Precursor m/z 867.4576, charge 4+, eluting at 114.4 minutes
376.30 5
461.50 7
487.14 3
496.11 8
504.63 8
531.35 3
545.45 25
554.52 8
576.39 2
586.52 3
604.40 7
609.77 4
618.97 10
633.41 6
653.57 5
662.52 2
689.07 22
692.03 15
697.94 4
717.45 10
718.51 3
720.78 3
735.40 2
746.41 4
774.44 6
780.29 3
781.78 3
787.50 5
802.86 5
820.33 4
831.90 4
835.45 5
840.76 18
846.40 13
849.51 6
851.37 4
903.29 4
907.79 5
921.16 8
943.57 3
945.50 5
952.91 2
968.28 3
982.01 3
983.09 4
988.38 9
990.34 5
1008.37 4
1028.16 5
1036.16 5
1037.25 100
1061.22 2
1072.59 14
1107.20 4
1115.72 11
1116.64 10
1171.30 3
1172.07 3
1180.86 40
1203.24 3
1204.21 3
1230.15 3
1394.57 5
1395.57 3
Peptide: (tmt)-TSSVLGM(ox)SVESAPAVEEEK(tmt)GEELEQK(tmt) (99%)
Mods: a TMT 6/10/11-plex tag on the N-terminus, oxidation on M7, a TMT 6/10/11-plex tag on K19 and a TMT 6/10/11-plex tag on K26
Calculated mass: 3465.8005 Da
Cleavages seen: 11 of 25
Source protein: TP53-binding protein 1 (TP53BP1, Q12888)
Position in protein: 117-142
Organism: Homo sapiens
Stretches of unproven order: T1-V4, M7-S8, P13-K19, G20-L23, E24-Q25
Peak identities: y1 at 376.30, y3 at 633.41, y7 2+ at 531.35, y14 2+ at 1037.25, y14 3+ at 692.03, y15 2+ at 1072.59, y17 2+ at 1180.86, y18 2+ at 1230.15, b4 at 604.40, b5 at 717.45, b6 at 774.44, b10 2+ at 618.97, a4 at 576.39, y23 3+ or y13 2+ at 988.38, b5 iso1 at 718.51

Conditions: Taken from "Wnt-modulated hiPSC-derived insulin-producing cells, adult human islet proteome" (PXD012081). Organism: Homo sapiens. Sample conditions: run type: fraction series; material: hiPSC-derived pancreatic endocrine cells and adult pancreatic islets (mixed in TMT pool); extract: basic pH reversed-phase peptide fraction. Protein digestion was performed with trypsin. Fragmentation by CID; spectra measured on Orbitrap Fusion. Low-resolution MS/MS; allow 0.5 m/z on fragment masses.